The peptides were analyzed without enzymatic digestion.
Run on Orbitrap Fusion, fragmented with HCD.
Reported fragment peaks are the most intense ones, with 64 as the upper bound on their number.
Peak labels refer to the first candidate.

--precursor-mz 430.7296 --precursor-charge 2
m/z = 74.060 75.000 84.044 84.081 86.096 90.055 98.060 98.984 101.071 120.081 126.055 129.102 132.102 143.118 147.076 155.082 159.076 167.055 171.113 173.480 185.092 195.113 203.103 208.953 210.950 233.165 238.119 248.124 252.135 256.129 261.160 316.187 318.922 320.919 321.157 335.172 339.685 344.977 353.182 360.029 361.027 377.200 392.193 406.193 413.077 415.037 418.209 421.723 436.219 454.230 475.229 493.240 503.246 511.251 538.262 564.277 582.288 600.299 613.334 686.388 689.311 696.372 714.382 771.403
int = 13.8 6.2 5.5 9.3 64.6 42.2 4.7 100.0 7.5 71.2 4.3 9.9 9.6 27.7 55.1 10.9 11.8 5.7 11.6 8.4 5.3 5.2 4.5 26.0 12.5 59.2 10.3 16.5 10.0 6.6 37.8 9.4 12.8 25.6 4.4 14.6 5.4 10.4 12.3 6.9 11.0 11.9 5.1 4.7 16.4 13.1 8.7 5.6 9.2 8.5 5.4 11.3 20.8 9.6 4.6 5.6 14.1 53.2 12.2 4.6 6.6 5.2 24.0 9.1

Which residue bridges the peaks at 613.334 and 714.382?
Gap of 101.048 observed, consistent with residue mass 101.048 for threonine (T).

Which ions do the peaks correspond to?
90.055 is y1 +A; 147.076 is y2 +G; 248.124 is y3 +T; 406.193 is y5 +GT; 503.246 is y6 +P; 600.299 is y7 +P; 261.160 is b2 +FL; 613.334 is b6; 714.382 is b7 +T; 771.403 is b8 +G; 582.288 is y7-H2O; 696.372 is b7-H2O; 233.165 is a2; 686.388 is a7; 421.723 is precursor-H2O++; 155.082 is int. PG; 159.076 is int. GT; 185.092 is int. TT-H2O; 195.113 is int. PP; 203.103 is int. TT; 238.119 is int. PGT-H2O; 252.135 is int. PPG; 256.129 is int. PGT; 353.182 is int. PPGT; 454.230 is int. PPGTT; 511.251 is int. PPGTTG; 74.060 is imm T; 86.096 is imm L/I; 120.081 is imm F

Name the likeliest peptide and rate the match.
FLPPGTTGA
Estimated confidence: 0.99

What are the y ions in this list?
y1, y2, y3, y5, y6 and y7.

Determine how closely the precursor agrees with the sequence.
theoretical_mz=430.7293; error=+0.8 ppm.

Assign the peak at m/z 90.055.
The ion at m/z 90.055 is y1, corresponding to the last residue (A), charge 1+.

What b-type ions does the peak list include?
b2, b6, b7 and b8.